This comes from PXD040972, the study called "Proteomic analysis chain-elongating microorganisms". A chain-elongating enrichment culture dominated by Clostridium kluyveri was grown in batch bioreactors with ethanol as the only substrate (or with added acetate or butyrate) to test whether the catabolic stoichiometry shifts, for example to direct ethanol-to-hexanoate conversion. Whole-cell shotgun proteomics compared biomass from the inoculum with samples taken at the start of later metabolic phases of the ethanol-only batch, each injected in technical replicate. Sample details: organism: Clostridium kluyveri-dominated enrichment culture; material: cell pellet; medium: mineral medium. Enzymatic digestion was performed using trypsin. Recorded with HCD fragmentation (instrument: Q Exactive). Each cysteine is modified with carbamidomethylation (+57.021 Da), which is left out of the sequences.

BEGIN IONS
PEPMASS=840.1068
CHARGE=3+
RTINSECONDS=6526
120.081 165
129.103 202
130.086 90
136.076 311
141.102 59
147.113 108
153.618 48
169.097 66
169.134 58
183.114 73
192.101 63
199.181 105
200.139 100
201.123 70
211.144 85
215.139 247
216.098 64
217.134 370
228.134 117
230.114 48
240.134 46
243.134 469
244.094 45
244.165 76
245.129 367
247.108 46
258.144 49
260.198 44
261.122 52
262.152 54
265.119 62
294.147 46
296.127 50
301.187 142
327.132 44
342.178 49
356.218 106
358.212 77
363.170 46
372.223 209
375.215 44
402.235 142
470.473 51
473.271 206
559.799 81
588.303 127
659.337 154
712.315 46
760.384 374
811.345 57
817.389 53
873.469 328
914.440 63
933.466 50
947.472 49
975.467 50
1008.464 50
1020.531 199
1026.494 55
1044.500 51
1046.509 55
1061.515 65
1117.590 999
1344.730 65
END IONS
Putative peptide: IELSSSTQTNINLPFITADATGPK
Probability: 99%
Chemical formula: C110H180N28O39
Precursor error: +0.9 ppm
Residues whose order the peaks leave open: I1-E2, S4-T9, N12-L13
Interpreted peaks:
- 120.081: F immonium
- 129.103: y_1-H2O
- 130.086: y_1-NH3
- 147.113: y_1
- 183.114: LS-H2O internal
- 201.123: LS internal
- 211.144: LP internal
- 215.139: a_2
- 216.098: TN internal
- 217.134: PF-CO internal
- 228.134: y_5-H2O^2
- 230.114: TQ internal
- 243.134: b_2
- 244.165: y_2
- 245.129: PF internal
- 301.187: y_3
- 342.178: NIN internal
- 356.218: b_3
- 358.212: LPF internal
- 402.235: y_4
- 473.271: y_5
- 588.303: y_6
- 659.337: y_7
- 760.384: y_8
- 873.469: y_9
- 947.472: b_9
- 1020.531: y_10
- 1061.515: b_10
- 1117.590: y_11
- 1344.730: y_13